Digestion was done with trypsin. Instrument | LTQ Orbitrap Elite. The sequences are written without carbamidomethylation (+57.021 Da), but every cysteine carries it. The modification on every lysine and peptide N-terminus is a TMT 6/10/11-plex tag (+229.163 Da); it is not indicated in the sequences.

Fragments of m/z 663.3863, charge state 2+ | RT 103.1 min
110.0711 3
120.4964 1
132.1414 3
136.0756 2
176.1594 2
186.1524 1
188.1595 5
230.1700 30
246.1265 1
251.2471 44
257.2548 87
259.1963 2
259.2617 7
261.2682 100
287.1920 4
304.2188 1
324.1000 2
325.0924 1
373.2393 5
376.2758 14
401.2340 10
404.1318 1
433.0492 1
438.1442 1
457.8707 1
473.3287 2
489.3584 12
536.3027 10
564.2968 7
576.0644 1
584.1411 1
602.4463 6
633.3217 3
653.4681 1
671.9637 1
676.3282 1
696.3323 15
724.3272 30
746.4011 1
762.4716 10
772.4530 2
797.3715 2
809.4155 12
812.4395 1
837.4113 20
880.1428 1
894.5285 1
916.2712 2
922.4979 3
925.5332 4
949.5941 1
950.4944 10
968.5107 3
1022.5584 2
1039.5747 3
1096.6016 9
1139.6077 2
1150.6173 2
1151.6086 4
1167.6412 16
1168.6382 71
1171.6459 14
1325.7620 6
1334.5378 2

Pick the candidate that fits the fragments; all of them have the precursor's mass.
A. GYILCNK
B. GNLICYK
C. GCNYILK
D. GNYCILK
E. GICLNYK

Candidate D: GNYCILK.

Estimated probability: 99%
Peak annotations: b4 at 724.33 | whole tag at 230.17 | b5 at 837.41 | a4 at 696.33 | y1 at 376.28 | y2 at 489.36 | a5 at 809.42 | a3 at 536.30 | y4 at 762.47 | b2 at 401.23 | b6 at 950.49 | b3 at 564.30 | y3 at 602.45 | p at 1325.76 | a2 at 373.24 | b1 at 287.19 | y5 at 925.53 | y6 at 1039.57 | a6 at 922.50 | imm. Y at 136.08 | y6-NH3 at 1022.56 | a1 at 259.20 | internal NYC at 438.14